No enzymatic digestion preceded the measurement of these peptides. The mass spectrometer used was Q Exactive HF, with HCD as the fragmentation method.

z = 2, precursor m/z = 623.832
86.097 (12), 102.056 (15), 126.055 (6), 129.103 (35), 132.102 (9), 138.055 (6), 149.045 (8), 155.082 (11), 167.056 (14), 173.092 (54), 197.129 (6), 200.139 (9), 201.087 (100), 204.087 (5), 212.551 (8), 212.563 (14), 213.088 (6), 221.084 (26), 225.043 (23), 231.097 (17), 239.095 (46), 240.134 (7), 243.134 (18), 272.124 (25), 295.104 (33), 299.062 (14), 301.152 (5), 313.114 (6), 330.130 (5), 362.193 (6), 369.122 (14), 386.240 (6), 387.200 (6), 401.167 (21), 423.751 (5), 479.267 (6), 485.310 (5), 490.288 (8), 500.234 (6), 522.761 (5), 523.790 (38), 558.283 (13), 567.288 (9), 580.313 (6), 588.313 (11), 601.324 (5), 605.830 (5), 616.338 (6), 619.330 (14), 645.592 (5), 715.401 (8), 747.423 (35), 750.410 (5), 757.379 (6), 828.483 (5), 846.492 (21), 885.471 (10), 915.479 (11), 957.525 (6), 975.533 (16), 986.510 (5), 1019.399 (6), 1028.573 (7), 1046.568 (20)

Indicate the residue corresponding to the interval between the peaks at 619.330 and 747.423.
That is a gap of 128.093, so it matches lysine (K) (residue mass 128.095).

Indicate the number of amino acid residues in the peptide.
Number of residues: 11.

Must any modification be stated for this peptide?
The answer is no.

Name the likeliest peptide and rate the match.
AEAEVKEKTEL
Assignment confidence: firm, 99%

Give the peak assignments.
| m/z | ion |
|---|---|
| 86.097 | imm L/I |
| 102.056 | imm E |
| 132.102 | y1 |
| 173.092 | a2 |
| 201.087 | b2 |
| 213.088 | TE-H2O internal |
| 231.097 | TE internal |
| 243.134 | y2-H2O |
| 272.124 | b3 |
| 330.130 | EAE internal |
| 362.193 | y3 |
| 386.240 | KEK internal |
| 401.167 | b4 |
| 423.751 | y7 2+ |
| 479.267 | y8-H2O 2+ |
| 485.310 | VKEK internal |
| 490.288 | y4 |
| 500.234 | b5 |
| 523.790 | y9 2+ |
| 558.283 | b10 2+ |
| 588.313 | y10 2+ |
| 601.324 | y5-H2O |
| 619.330 | y5 |
| 747.423 | y6 |
| 757.379 | b7 |
| 828.483 | y7-H2O |
| 846.492 | y7 |
| 885.471 | b8 |
| 957.525 | y8-H2O |
| 975.533 | y8 |
| 986.510 | b9 |
| 1028.573 | y9-H2O |
| 1046.568 | y9 |